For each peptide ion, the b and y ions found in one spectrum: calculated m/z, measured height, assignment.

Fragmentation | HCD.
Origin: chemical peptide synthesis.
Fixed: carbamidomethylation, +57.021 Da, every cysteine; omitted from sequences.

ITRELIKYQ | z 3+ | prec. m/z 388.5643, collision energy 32
  [147.076,999] = y(1)
  [215.139,40] = b(2)
  [250.645,30] = b(4)^2+
  [310.140,679] = y(2)
  [371.240,100] = b(3)
  [438.235,300] = y(3)
  [475.277,80] = y(7)^2+
  [500.283,500] = b(4)
  [525.801,599] = y(8)^2+
  [551.319,110] = y(4)
  [613.367,909] = b(5)
  [726.451,80] = b(6)
  [854.546,20] = b(7)

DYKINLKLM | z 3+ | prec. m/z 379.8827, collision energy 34
  [150.058,999] = y(1)
  [252.664,42] = y(4)^2+
  [263.142,486] = y(2)
  [279.098,83] = b(2)
  [374.205,28] = b(6)^2+
  [391.237,902] = y(3)
  [407.193,69] = b(3)
  [430.275,597] = y(7)^2+
  [504.321,264] = y(4)
  [511.807,55] = y(8)^2+
  [520.277,222] = b(4)
  [618.364,250] = y(5)
  [634.320,83] = b(5)
  [731.448,139] = y(6)
  [747.404,42] = b(6)

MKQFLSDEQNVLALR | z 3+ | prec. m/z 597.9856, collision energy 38
  [175.119,300] = y(1)
  [260.143,100] = b(2)
  [288.203,90] = y(2)
  [359.240,410] = y(3)
  [388.201,120] = b(3)
  [425.710,20] = b(7)^2+
  [472.324,999] = y(4)
  [490.231,10] = b(8)^2+
  [535.270,70] = b(4)
  [571.393,320] = y(5)
  [648.354,90] = b(5)
  [685.436,400] = y(6)
  [717.358,10] = b(12)^2+
  [735.386,20] = b(6)
  [813.494,90] = y(7)
  [850.413,50] = b(7)
  [942.537,30] = y(8)
  [979.455,20] = b(8)
  [1057.564,20] = y(9)
  [1107.514,20] = b(9)
  [1144.596,30] = y(10)
  [1221.557,20] = b(10)

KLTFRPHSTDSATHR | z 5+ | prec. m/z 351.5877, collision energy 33
  [156.593,300] = y(2)^2+
  [175.119,999] = y(1)
  [207.116,160] = y(3)^2+
  [242.186,30] = b(2)
  [242.635,90] = y(4)^2+
  [286.151,150] = y(5)^2+
  [312.178,839] = y(2)
  [323.705,10] = b(5)^2+
  [343.664,160] = y(6)^2+
  [394.188,60] = y(7)^2+
  [395.212,130] = b(10)^3+
  [413.226,669] = y(3)
  [424.223,10] = b(11)^3+
  [437.704,20] = y(8)^2+
  [440.761,40] = b(7)^2+
  [471.232,40] = y(12)^3+
  [484.263,300] = y(4)
  [490.302,20] = b(4)
  [504.915,50] = y(13)^3+
  [506.234,70] = y(9)^2+
  [527.271,20] = b(14)^3+
  [554.760,20] = y(10)^2+
  [571.295,440] = y(5)
  [592.315,30] = b(10)^2+
  [632.811,30] = y(11)^2+
  [686.322,260] = y(6)
  [706.345,10] = y(12)^2+
  [787.369,70] = y(7)
  [874.401,50] = y(8)
  [1011.460,20] = y(9)

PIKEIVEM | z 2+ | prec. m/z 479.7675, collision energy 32
  [150.058,999] = y(1)
  [211.144,172] = b(2)
  [279.101,86] = y(2)
  [291.186,32] = b(5)^2+
  [339.239,150] = b(3)
  [340.721,107] = b(6)^2+
  [405.242,75] = b(7)^2+
  [468.282,483] = b(4)
  [581.366,279] = b(5)
  [680.434,301] = b(6)
  [748.391,150] = y(6)
  [809.477,129] = b(7)
  [861.475,86] = y(7)

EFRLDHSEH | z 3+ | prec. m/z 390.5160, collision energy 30
  [156.077,919] = y(1)
  [255.109,440] = y(4)^2+
  [285.119,90] = y(2)
  [312.622,90] = y(5)^2+
  [372.151,519] = y(3)
  [399.698,210] = b(6)^2+
  [433.219,999] = b(3)
  [443.214,150] = b(7)^2+
  [507.736,150] = b(8)^2+
  [509.210,220] = y(4)
  [546.303,280] = b(4)
  [624.237,190] = y(5)
  [661.330,949] = b(5)

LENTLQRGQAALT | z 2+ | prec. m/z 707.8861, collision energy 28
  [120.066,210] = y(1)
  [233.150,569] = y(2)
  [243.134,430] = b(2)
  [357.177,120] = b(3)
  [458.225,170] = b(4)
  [520.778,250] = b(9)^2+
  [556.296,779] = b(10)^2+
  [591.815,999] = b(11)^2+
  [648.357,250] = b(12)^2+
  [716.405,130] = y(7)
  [844.464,350] = y(8)
  [855.468,180] = b(7)
  [957.548,160] = y(9)
  [1040.548,450] = b(9)
  [1172.638,380] = y(11)
  [1182.623,789] = b(11)

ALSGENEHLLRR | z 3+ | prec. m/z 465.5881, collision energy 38
  [175.119,310] = y(1)
  [185.128,130] = b(2)
  [331.220,10] = y(2)
  [347.727,190] = y(5)^2+
  [412.248,40] = y(6)^2+
  [444.304,20] = y(3)
  [469.270,150] = y(7)^2+
  [533.791,40] = y(8)^2+
  [557.388,30] = y(4)
  [562.302,200] = y(9)^2+
  [605.818,999] = y(10)^2+
  [610.823,90] = b(11)^2+
  [662.360,50] = y(11)^2+
  [694.447,30] = y(5)